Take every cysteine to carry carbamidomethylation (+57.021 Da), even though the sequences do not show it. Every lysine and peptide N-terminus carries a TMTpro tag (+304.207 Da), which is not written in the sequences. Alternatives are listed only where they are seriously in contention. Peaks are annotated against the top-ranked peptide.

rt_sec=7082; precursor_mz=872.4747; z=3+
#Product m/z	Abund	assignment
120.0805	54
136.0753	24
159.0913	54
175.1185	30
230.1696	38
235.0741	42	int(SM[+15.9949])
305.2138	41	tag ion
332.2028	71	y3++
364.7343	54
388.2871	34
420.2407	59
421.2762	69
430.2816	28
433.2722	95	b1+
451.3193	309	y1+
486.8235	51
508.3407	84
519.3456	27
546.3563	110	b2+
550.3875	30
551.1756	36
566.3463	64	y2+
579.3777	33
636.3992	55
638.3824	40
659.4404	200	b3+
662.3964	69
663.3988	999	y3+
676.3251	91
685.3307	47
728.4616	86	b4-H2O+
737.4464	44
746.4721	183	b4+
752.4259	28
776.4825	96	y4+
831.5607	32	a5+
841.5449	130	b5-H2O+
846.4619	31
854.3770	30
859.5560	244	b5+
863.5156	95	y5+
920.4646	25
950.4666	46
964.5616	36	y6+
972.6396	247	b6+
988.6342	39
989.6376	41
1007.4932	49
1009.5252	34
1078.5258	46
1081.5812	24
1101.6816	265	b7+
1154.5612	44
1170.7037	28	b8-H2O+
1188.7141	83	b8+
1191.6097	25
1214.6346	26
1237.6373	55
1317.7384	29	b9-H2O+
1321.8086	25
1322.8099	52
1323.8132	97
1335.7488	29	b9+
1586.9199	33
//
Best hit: QIISILESM[+15.9949]SNDTSLPDK
Probability: 0.99
Molecular formula: C100[13C]14H193N23[15N]4O39S | Protein's organism: Homo sapiens | Precursor neutral mass: 2614.402 Da

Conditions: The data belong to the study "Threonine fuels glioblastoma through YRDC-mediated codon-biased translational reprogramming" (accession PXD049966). Sample organism: Homo sapiens. Digestion protease: trypsin. The peptide ions were fragmented by HCD; the mass spectrometer was Orbitrap Fusion Lumos.